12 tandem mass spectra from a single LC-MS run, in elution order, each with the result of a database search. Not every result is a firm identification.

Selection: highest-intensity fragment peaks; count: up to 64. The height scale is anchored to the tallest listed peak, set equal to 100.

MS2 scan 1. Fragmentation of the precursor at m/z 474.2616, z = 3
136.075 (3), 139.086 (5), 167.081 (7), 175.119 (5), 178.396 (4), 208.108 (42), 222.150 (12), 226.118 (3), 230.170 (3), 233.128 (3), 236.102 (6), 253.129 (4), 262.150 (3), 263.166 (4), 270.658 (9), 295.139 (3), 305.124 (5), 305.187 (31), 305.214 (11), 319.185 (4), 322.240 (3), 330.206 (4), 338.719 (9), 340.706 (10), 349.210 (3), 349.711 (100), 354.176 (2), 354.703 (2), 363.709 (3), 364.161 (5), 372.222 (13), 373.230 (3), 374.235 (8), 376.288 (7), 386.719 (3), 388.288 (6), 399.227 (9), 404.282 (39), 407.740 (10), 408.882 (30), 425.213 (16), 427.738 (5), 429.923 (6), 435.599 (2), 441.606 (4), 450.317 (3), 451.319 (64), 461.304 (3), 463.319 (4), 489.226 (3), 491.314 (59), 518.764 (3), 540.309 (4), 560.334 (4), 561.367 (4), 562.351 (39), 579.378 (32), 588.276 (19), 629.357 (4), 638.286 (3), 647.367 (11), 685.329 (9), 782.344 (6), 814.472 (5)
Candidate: [+304.2071]-VSSS[+79.9663]PQK[+304.2071], 95%
Chemical formula: C46[13C]14H104N11[15N]4O21P
Protein: Retinoic acid-induced protein 1 (RAI1, Q7Z5J4)
Explained peaks: {"305.214": "cleaved tag", "330.206": "y3-NH3++", "338.719": "y3++", "373.230": "y4-H3PO4++", "376.288": "a1", "404.282": "b1", "441.606": "precursor-H3PO4+++", "451.319": "y1", "463.319": "a2", "491.314": "b2", "560.334": "b3-H2O", "561.367": "y2-H2O", "562.351": "y2-NH3", "579.378": "y2", "647.367": "b4-H3PO4"}

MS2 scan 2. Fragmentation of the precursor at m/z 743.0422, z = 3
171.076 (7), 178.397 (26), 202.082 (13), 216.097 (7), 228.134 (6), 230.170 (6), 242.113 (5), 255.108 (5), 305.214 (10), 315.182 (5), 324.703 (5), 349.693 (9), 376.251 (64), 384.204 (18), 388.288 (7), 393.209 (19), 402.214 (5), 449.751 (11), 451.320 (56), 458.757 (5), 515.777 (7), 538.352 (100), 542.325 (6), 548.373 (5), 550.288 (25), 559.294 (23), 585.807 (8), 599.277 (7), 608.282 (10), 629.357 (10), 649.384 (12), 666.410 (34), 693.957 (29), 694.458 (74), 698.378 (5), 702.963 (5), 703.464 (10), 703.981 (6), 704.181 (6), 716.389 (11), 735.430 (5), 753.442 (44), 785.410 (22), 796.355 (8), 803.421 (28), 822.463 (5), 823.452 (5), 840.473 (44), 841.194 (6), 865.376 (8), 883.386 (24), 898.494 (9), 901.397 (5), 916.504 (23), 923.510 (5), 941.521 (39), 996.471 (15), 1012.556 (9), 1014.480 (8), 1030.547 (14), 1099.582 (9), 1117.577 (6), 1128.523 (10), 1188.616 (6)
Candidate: [+304.2071]-APS[+79.9663]SSSLNSATSSQSK[+304.2071], 80% or [+304.2071]-APSS[+79.9663]SSLNSATSSQSK[+304.2071], 20%
Protein: DnaJ homolog subfamily C member 21 (DNAJC21, Q5F1R6)
Explained peaks under the best match: {"202.082": "int(NS)", "216.097": "int(SQ)", "228.134": "int(LN)", "305.214": "cleaved tag", "324.703": "y3-H2O++", "376.251": "b1", "451.320": "y1", "538.352": "y2", "542.325": "b3-H3PO4", "629.357": "b4-H3PO4", "649.384": "y3-NH3", "666.410": "y3", "698.378": "y11-H2O++", "716.389": "b5-H3PO4", "735.430": "y4-H2O", "753.442": "y4", "785.410": "y13-H2O++", "796.355": "b5-H2O", "803.421": "b6-H3PO4", "822.463": "y5-H2O", "823.452": "y5-NH3", "840.473": "y5", "883.386": "b6-H2O", "901.397": "b6", "916.504": "b7-H3PO4", "923.510": "y6-H2O", "941.521": "y6", "996.471": "b7-H2O", "1012.556": "y7", "1014.480": "b7", "1030.547": "b8-H3PO4", "1099.582": "y8", "1117.577": "b9-H3PO4", "1128.523": "b8", "1188.616": "b10-H3PO4"}

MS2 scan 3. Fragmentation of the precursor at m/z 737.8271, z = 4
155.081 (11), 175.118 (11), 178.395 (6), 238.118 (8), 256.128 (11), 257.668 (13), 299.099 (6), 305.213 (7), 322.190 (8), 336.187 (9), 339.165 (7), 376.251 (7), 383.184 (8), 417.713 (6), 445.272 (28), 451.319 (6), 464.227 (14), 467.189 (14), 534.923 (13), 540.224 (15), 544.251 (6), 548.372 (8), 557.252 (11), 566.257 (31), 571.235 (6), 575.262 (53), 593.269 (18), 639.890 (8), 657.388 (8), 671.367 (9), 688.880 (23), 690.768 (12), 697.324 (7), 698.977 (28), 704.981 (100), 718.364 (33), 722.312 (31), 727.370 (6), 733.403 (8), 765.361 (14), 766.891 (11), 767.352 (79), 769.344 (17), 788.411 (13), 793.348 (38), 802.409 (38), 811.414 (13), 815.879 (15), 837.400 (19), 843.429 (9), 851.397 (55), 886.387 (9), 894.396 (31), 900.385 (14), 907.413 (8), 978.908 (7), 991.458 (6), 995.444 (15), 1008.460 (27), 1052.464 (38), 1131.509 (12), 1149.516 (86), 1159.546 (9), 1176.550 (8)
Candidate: [+304.2071]-AS[+79.9663]PEPQRENAS[+79.9663]PAPGTTAEEAMSR, 99%
Chemical formula: C108[13C]7H189N33[15N]2O49P2S
Protein: Large proline-rich protein BAG6 (BAG6, P46379)
Explained peaks: {"155.081": "int(PG)", "175.118": "y1", "238.118": "int(PGT-H2O)", "256.128": "int(PGT)", "305.213": "cleaved tag", "376.251": "b1", "445.272": "b2-H3PO4", "464.227": "y4", "557.252": "int(PGTTAE)", "566.257": "y11-H2O++", "575.262": "y11++", "593.269": "y5", "671.367": "b4-H3PO4", "697.324": "b9++", "722.312": "y6", "767.352": "b11-H3PO4++", "769.344": "b4", "793.348": "y7", "815.879": "b12-H3PO4++", "851.397": "b13-H3PO4++", "894.396": "y8", "900.385": "b13++", "995.444": "y9", "1052.464": "y10", "1131.509": "y11-H2O", "1149.516": "y11"}

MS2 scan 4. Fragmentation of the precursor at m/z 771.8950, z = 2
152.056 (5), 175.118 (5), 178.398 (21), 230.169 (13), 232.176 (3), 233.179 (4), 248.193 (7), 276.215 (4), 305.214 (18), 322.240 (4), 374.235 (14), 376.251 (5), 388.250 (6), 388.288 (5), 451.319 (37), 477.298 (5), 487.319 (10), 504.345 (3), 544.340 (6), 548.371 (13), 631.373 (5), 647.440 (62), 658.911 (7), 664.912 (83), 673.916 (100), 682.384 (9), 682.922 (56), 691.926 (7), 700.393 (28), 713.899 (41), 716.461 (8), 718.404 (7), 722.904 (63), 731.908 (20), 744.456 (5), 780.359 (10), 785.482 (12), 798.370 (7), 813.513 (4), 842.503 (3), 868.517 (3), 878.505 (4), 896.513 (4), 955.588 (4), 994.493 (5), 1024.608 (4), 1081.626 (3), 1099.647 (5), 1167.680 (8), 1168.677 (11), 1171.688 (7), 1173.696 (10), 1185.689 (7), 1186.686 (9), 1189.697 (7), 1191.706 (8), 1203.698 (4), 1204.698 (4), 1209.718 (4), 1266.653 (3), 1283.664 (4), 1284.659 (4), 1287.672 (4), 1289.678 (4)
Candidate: [+304.2071]-S[+79.9663]LGSS[+79.9663]PVK[+304.2071], 98%
Chemical formula: C49[13C]14H111N11[15N]4O24P2
Protein: Retroelement silencing factor 1 (RESF1, Q9HCM1)
Explained peaks: {"305.214": "cleaved tag", "451.319": "y1", "487.319": "b2-H3PO4", "544.340": "b3-H3PO4", "631.373": "b4-H3PO4", "647.440": "y3", "716.461": "y4-H3PO4", "722.904": "precursor-H3PO4++", "798.370": "b5-H3PO4", "994.493": "b7-H3PO4"}

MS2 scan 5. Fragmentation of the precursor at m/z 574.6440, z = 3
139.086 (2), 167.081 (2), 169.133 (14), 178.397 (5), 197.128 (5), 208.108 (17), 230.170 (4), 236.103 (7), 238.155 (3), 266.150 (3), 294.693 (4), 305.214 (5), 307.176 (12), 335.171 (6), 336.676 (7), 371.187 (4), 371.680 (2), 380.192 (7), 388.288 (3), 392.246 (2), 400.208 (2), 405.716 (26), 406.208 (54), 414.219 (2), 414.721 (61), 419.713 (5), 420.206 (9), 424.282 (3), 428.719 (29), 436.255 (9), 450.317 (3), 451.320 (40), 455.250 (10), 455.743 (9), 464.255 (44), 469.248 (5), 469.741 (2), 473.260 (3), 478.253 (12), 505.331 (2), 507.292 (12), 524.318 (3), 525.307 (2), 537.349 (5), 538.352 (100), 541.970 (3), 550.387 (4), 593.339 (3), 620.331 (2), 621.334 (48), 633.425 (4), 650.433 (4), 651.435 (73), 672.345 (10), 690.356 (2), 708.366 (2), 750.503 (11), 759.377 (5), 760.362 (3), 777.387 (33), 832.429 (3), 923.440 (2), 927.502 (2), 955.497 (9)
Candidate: [+304.2071]-MANSS[+79.9663]PVLSK[+304.2071], 98%
Chemical formula: C59[13C]14H127N14[15N]4O24PS
Protein: Pre-mRNA-splicing factor CWC25 homolog (CWC25, Q9NXE8)
Explained peaks: {"169.133": "int(PV-CO)", "197.128": "int(PV)", "305.214": "cleaved tag", "424.282": "y5++", "436.255": "b1", "451.320": "y1", "507.292": "b2", "538.352": "y2", "593.339": "a3", "621.334": "b3", "633.425": "y3-H2O", "651.435": "y3", "690.356": "b4-H2O", "708.366": "b4", "750.503": "y4", "777.387": "b5-H3PO4"}

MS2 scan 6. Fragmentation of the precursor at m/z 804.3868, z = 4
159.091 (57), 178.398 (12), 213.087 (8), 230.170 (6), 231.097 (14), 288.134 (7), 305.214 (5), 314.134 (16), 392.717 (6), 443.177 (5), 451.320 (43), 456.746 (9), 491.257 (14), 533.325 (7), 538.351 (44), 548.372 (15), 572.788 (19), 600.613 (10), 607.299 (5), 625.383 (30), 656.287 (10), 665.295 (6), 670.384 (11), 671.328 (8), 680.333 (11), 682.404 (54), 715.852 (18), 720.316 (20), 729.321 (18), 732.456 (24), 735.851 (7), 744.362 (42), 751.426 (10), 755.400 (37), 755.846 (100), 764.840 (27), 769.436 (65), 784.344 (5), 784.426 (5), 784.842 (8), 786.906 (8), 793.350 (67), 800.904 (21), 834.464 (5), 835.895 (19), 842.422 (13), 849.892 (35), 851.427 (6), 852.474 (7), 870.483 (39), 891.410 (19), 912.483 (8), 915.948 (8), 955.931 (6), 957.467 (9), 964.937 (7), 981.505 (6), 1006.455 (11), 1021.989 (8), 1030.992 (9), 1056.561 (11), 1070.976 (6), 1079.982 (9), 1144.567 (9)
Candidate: [+304.2071]-VEHNQS[+79.9663]YSQAGITETEWTSGSSK[+304.2071], 99%
Chemical formula: C122[13C]14H211N32[15N]4O51P
Protein: Lamina-associated polypeptide 2, isoforms beta/gamma (TMPO, P42167)
Explained peaks: {"159.091": "imm(W)", "213.087": "int(TE-H2O)", "231.097": "int(TE)", "288.134": "int(WT)", "305.214": "cleaved tag", "392.717": "b4++", "451.320": "y1", "456.746": "b5++", "491.257": "b6-H3PO4++", "533.325": "b2", "538.351": "y2", "572.788": "b7-H3PO4++", "625.383": "y3", "656.287": "b8-H2O++", "665.295": "b8++", "670.384": "b3", "680.333": "b9-H3PO4++", "682.404": "y4", "715.852": "b10-H3PO4++", "720.316": "b9-H2O++", "729.321": "b9++", "744.362": "b11-H3PO4++", "751.426": "y5-H2O", "764.840": "b10++", "769.436": "y5", "784.344": "b11-H2O++", "784.426": "b4", "784.842": "b11-NH3++", "793.350": "b11++", "800.904": "b12-H3PO4++", "849.892": "b12++", "851.427": "b13-H3PO4++", "852.474": "y6-H2O", "870.483": "y6", "891.410": "b13-H2O++", "912.483": "b5", "915.948": "b14-H3PO4++", "955.931": "b14-H2O++", "964.937": "b14++", "981.505": "b6-H3PO4", "1006.455": "b15-H2O++", "1030.992": "b16-H3PO4++", "1056.561": "y7", "1070.976": "b16-H2O++", "1079.982": "b16++", "1144.567": "b7-H3PO4"}

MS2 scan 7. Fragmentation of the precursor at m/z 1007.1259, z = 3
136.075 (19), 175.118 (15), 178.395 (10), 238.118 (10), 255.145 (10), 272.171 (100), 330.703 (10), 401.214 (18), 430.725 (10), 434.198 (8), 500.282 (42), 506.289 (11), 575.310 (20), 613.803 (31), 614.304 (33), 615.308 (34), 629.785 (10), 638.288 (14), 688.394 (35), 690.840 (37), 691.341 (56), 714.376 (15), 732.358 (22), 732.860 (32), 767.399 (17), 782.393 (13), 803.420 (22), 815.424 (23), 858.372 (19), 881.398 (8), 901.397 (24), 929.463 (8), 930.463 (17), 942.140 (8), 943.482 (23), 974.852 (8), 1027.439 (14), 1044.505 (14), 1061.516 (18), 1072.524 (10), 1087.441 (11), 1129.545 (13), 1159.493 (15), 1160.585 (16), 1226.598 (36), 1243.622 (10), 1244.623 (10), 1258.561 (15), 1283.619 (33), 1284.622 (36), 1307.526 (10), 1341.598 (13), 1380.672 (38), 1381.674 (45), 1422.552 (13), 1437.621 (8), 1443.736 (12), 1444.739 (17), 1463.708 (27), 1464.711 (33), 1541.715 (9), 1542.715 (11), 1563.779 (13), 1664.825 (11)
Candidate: [+304.2071]-SNS[+79.9663]IDGSNVTVT[+79.9663]PGPGEQTVDVEPR, 90%
Chemical formula: C113[13C]7H198N32[15N]2O52P2
Protein: Transcriptional-regulating factor 1 (TRERF1, Q96PN7)
Explained peaks: {"175.118": "y1", "255.145": "y2-NH3", "272.171": "y2", "401.214": "y3", "500.282": "y4", "506.289": "b2", "575.310": "b3-H3PO4", "613.803": "y11++", "614.304": "y11++ isotope", "615.308": "y5", "688.394": "b4-H3PO4", "690.840": "y13++", "691.341": "y13++ isotope", "714.376": "y6", "732.358": "y14-H3PO4++", "732.860": "y14-H3PO4++ isotope", "803.420": "b5-H3PO4", "815.424": "y7", "881.398": "y16++", "901.397": "b5", "943.482": "y8", "1027.439": "b7-H2O", "1061.516": "b8-H3PO4", "1072.524": "y9", "1129.545": "y10", "1159.493": "b8", "1160.585": "b9-H3PO4", "1226.598": "y11", "1258.561": "b9", "1283.619": "y12", "1284.622": "y12 isotope", "1341.598": "b10-H2O", "1380.672": "y13", "1381.674": "y13 isotope", "1463.708": "y14-H3PO4", "1464.711": "y14-H3PO4 isotope", "1541.715": "b12-H3PO4", "1542.715": "b12-H3PO4 isotope"}

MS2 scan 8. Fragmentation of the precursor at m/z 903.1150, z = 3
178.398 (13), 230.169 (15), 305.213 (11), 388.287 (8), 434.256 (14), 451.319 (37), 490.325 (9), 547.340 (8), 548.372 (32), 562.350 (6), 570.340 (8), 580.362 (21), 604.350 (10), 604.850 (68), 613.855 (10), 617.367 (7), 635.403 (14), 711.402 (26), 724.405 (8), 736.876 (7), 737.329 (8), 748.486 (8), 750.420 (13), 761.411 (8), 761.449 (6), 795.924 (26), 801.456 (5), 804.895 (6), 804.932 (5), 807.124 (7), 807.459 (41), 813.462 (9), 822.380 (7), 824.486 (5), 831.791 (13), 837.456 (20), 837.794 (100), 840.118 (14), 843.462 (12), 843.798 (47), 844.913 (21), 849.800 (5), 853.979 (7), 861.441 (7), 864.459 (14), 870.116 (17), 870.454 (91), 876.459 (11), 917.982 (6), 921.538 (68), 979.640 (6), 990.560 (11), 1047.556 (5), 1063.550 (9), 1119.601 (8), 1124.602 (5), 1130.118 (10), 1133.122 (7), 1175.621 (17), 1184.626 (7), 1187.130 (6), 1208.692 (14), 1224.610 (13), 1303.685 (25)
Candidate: [+304.2071]-EIK[+304.2071]C[+57.0215]S[+79.9663]PSES[+79.9663]PLMEK[+304.2071], 85% or [+304.2071]-EIK[+304.2071]C[+57.0215]S[+79.9663]PS[+79.9663]ESPLMEK[+304.2071], 10%
Chemical formula: C92[13C]21H192N20[15N]6O40P2S2
Protein: Sodium-dependent phosphate transporter 1 (SLC20A1, Q8WUM9)
Explained peaks under the best match: {"305.213": "cleaved tag", "434.256": "b1", "451.319": "y1", "490.325": "b3++", "547.340": "b2", "562.350": "y2-H2O", "570.340": "b4++", "580.362": "y2", "604.850": "b5-H3PO4++", "711.402": "y3", "736.876": "b7-H2O++", "761.411": "b8-H3PO4++", "807.459": "y4-NH3", "824.486": "y4", "844.913": "b9-H3PO4++", "870.454": "precursor-H3PO4+++", "921.538": "y5", "979.640": "b3", "990.560": "y6-H3PO4", "1119.601": "y7-H3PO4", "1208.692": "b5-H3PO4", "1303.685": "y9-H3PO4"}

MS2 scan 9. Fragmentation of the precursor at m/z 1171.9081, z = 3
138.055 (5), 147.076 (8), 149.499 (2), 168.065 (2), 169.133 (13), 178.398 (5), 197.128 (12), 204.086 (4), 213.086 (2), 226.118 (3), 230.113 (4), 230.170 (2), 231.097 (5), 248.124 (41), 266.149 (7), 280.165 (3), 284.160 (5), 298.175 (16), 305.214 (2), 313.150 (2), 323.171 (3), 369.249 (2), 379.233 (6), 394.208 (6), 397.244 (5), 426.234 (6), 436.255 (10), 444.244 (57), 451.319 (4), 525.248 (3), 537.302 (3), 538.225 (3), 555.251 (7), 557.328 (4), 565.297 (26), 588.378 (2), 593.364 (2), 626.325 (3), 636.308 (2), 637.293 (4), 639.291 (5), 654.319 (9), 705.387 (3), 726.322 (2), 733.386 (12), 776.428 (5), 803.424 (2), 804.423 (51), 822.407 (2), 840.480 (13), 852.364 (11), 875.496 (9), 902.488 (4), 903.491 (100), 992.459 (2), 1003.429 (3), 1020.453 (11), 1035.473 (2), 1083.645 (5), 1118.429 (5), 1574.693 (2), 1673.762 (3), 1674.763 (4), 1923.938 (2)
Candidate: [+304.2071]-MEPAAVPPQAMNSGS[+79.9663]PAPQSNQVPVSLPVTQ, 55% or [+304.2071]-MEPAAVPPQAMNSGSPAPQS[+79.9663]NQVPVSLPVTQ, 25% or [+304.2071]-MEPAAVPPQAMNS[+79.9663]GSPAPQSNQVPVSLPVTQ, 10%
Protein: Mediator of RNA polymerase II transcription subunit 23 (MED23, Q9ULK4)
Explained peaks under the best match: {"147.076": "y1", "169.133": "int(VP-CO)", "197.128": "int(VP)", "226.118": "int(PQ)", "230.113": "y2-H2O", "231.097": "y2-NH3", "248.124": "y2", "266.149": "int(PAP)", "280.165": "int(SLP-H2O)", "284.160": "int(PVS)", "298.175": "int(SLP)", "305.214": "cleaved tag", "313.150": "int(PQS)", "323.171": "int(PPQ)", "394.208": "int(PPQA)", "397.244": "int(PVSL)", "426.234": "y4-H2O", "436.255": "b1", "444.244": "y4", "525.248": "int(PPQAM)", "537.302": "a2", "555.251": "int(PQSNQ)", "557.328": "y5", "565.297": "b2", "593.364": "int(PVSLPV)", "639.291": "int(PPQAMN)", "654.319": "int(PQSNQV)", "705.387": "a4", "733.386": "b4", "776.428": "a5", "804.423": "b5", "840.480": "y8", "875.496": "a6", "903.491": "b6"}

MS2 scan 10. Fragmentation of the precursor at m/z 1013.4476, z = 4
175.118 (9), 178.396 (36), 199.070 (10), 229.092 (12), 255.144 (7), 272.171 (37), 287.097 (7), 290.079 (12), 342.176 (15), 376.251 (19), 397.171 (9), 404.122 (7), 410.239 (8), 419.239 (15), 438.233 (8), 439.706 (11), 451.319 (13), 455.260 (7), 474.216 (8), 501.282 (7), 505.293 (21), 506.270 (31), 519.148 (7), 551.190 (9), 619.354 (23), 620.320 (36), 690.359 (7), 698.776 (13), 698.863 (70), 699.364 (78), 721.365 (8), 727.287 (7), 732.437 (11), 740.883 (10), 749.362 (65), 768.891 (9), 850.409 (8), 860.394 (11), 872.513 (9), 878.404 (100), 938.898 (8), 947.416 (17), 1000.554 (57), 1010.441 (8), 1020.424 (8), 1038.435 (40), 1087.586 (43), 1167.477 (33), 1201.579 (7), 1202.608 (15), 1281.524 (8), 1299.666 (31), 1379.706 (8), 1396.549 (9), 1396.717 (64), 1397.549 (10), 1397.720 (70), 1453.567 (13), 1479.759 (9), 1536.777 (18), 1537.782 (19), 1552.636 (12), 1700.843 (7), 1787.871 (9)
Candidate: [+304.2071]-AEDEEC[+57.0215]ENDGVGGNLLC[+57.0215]SYGT[+79.9663]PPDSPGNLLSFPR, 95%
Chemical formula: C161[13C]7H258N43[15N]2O65PS2
Protein: Phosphatidylinositol 5-phosphate 4-kinase type-2 beta (PIP4K2B, P78356)
Explained peaks: {"175.118": "y1", "229.092": "int(GGN)", "255.144": "y2-NH3", "272.171": "y2", "287.097": "int(NDG)", "290.079": "int(EC[+57.0215])", "342.176": "int(GGNL)", "376.251": "b1", "397.171": "int(PPDS)", "404.122": "int(C[+57.0215]EN)", "419.239": "y3", "505.293": "b2", "506.270": "y4", "519.148": "int(C[+57.0215]END)", "619.354": "y5", "620.320": "b3", "698.863": "y13++", "699.364": "y13++ isotope", "721.365": "a4", "732.437": "y6", "749.362": "b4", "768.891": "y15-H3PO4++", "850.409": "a5", "860.394": "b5-H2O", "878.404": "b5", "1000.554": "y9", "1010.441": "a6", "1020.424": "b6-H2O", "1038.435": "b6", "1087.586": "y10", "1167.477": "b7", "1202.608": "y11", "1281.524": "b8", "1299.666": "y12", "1396.549": "b9", "1396.717": "y13", "1397.549": "b9 isotope", "1397.720": "y13 isotope", "1453.567": "b10", "1479.759": "y14-H3PO4", "1536.777": "y15-H3PO4", "1537.782": "y15-H3PO4 isotope", "1552.636": "b11"}

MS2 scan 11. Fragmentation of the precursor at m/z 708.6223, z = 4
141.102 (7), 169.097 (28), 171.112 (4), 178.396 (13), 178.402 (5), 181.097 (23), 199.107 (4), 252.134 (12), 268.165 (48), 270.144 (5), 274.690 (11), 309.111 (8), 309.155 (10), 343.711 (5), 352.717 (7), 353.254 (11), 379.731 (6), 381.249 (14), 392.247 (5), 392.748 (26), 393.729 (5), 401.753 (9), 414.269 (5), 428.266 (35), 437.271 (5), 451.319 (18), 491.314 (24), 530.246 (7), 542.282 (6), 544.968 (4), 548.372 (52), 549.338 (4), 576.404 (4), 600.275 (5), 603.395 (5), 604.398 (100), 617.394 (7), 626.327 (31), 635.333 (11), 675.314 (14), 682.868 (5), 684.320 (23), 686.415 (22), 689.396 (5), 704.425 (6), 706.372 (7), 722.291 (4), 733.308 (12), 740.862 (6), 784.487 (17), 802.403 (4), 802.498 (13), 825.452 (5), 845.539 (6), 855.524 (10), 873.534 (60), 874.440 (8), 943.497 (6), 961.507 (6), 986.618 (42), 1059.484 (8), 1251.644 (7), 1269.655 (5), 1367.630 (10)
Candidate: [+304.2071]-SVLPTAIPAVLPAAS[+79.9663]PC[+57.0215]SS[+79.9663]PK[+304.2071], 95% or [+304.2071]-SVLPTAIPAVLPAAS[+79.9663]PC[+57.0215]S[+79.9663]SPK[+304.2071], 5%
Chemical formula: C108[13C]14H207N25[15N]4O40P2S
Protein: Serine/threonine-protein kinase D3 (PRKD3, O94806)
Explained peaks under the best match: {"141.102": "int(PA-CO)", "169.097": "int(PA)", "171.112": "int(AV)", "181.097": "int(PT-H2O)", "199.107": "int(PT)", "252.134": "int(PTA-H2O)", "268.165": "int(PAV)", "270.144": "int(PTA)", "274.690": "y2++", "352.717": "y4-H3PO4++", "381.249": "int(IPAV)", "392.247": "b1", "451.319": "y1", "491.314": "b2", "530.246": "y6++", "548.372": "y2", "549.338": "int(PAVLPA)", "576.404": "a3", "600.275": "y8-H3PO4++", "604.398": "b3", "617.394": "y3-H3PO4", "684.320": "y10-H3PO4++", "704.425": "y4-H3PO4", "733.308": "y10++", "740.862": "y11-H3PO4++", "784.487": "b5-H2O", "802.403": "y4", "802.498": "b5", "845.539": "a6", "855.524": "b6-H2O", "873.534": "b6", "874.440": "y14-H3PO4++", "961.507": "y6-H3PO4", "986.618": "b7", "1059.484": "y6", "1367.630": "y10-H3PO4"}

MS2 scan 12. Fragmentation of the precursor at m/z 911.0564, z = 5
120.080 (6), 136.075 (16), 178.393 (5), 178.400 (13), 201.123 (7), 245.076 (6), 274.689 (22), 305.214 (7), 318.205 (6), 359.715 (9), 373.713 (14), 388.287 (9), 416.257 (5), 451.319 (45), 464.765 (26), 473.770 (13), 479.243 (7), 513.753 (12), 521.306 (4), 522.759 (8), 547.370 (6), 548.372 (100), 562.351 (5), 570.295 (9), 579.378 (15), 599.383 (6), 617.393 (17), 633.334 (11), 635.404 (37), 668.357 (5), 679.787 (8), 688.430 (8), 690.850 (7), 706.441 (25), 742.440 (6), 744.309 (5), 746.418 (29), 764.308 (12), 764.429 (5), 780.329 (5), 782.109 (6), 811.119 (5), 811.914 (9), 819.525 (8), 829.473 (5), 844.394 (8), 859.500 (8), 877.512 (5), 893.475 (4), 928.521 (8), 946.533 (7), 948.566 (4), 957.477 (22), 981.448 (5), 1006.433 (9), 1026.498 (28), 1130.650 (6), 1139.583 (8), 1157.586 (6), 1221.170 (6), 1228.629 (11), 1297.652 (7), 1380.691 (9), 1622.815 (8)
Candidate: [+304.2071]-QMS[+79.9663]IISLASMNSDC[+57.0215]STPSK[+304.2071]PTSESFDLELASPK[+304.2071], 90%
Chemical formula: C173[13C]21H320N41[15N]6O68PS3
Protein: Dedicator of cytokinesis protein 2 (DOCK2, Q92608)
Explained peaks: {"120.080": "imm(F)", "201.123": "int(IS)", "274.689": "y2++", "305.214": "cleaved tag", "318.205": "y3++", "451.319": "y1", "548.372": "y2", "617.393": "y3-H2O", "633.334": "b3-H3PO4", "635.404": "y3", "688.430": "y4-H2O", "706.441": "y4", "746.418": "b4-H3PO4", "819.525": "y5", "844.394": "b4", "859.500": "b5-H3PO4", "946.533": "b6-H3PO4", "948.566": "y6", "957.477": "b5", "1026.498": "b6-H2O", "1130.650": "b8-H3PO4", "1139.583": "b7-H2O", "1157.586": "b7", "1221.170": "y17++", "1228.629": "b8", "1297.652": "b9-H2O"}

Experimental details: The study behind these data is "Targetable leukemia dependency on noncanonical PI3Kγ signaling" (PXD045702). The biological material was derived from Homo sapiens. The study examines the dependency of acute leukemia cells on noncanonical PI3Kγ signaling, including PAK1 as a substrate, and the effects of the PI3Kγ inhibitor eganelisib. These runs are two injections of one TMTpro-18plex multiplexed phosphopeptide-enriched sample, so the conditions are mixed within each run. Experimental condition: extract: phosphopeptide enrichment (Fe-NTA). Digestion enzyme: trypsin. Fragmentation: HCD; instrument: Orbitrap Fusion Lumos.